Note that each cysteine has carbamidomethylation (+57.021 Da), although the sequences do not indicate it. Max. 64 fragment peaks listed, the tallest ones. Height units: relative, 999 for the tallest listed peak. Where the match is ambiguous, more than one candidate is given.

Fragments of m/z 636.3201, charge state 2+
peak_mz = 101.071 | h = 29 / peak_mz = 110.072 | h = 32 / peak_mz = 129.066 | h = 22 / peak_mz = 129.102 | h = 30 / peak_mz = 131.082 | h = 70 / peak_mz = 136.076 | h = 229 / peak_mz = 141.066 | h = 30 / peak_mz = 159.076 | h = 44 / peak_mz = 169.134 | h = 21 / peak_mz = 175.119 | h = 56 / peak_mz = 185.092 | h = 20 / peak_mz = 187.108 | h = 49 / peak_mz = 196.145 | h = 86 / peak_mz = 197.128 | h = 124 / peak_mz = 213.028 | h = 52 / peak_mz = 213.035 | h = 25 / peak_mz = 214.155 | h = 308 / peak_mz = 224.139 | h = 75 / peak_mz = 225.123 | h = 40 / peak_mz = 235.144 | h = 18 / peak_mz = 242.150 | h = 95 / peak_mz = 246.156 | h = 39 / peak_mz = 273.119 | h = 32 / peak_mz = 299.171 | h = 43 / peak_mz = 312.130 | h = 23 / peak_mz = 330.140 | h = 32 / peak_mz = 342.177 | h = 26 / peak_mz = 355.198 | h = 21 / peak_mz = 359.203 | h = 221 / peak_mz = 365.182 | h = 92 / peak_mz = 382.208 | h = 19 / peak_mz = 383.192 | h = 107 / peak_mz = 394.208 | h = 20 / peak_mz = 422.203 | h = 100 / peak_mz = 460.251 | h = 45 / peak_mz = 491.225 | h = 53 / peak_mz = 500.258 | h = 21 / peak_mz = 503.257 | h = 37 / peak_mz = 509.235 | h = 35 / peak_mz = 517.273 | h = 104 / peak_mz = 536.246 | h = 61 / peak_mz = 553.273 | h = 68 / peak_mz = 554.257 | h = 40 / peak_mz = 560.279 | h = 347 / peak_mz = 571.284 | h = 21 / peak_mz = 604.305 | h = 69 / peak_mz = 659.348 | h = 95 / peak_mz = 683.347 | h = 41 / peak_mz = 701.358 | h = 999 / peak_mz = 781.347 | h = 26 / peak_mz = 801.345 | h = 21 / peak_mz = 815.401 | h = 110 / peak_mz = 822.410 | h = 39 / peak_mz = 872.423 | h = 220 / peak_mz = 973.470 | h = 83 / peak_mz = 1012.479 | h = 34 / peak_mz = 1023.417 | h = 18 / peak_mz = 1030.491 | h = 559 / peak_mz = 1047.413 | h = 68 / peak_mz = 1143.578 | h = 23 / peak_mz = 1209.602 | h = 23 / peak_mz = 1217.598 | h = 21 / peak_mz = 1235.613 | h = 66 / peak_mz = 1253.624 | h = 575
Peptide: QLGTGNPSGTPSR
Est. probability: 0.99
Competing matches: none
Chemical formula: C51H86N18O20 | Matched intensity: 60% | Cleavages seen: 11 of 12 | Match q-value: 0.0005 | Residues the ladder does not order: P11-S12
Peak labels: 101.071 = a1; 131.082 = GT-CO internal; 141.066 = GT-H2O internal; 159.076 = GT internal; 175.119 = y1; 185.092 = PS internal; 214.155 = a2; 224.139 = b2-H2O; 225.123 = b2-NH3; 242.150 = b2; 273.119 = TGN internal; 299.171 = b3; 330.140 = GTGN internal; 342.177 = y3-NH3; 359.203 = y3; 382.208 = b4-H2O; 383.192 = b4-NH3; 460.251 = y4; 517.273 = y5; 553.273 = b6-H2O; 554.257 = b6-NH3; 571.284 = b6; 604.305 = y6; 683.347 = y7-H2O; 701.358 = y7; 815.401 = y8; 872.423 = y9; 973.470 = y10; 1012.479 = y11-H2O; 1030.491 = y11; 1143.578 = y12

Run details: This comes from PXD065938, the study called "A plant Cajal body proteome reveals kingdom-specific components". The biological source of the sample is Nicotiana benthamiana. Sample conditions: material: leaf; extract: streptavidin-enriched biotinylated proteins; treatment: biotin labelling; method: Q Exactive HF, top7; pooled peak list. Enzyme: trypsin. Fragments with a clear isotope pattern were recalculated as singly charged ions.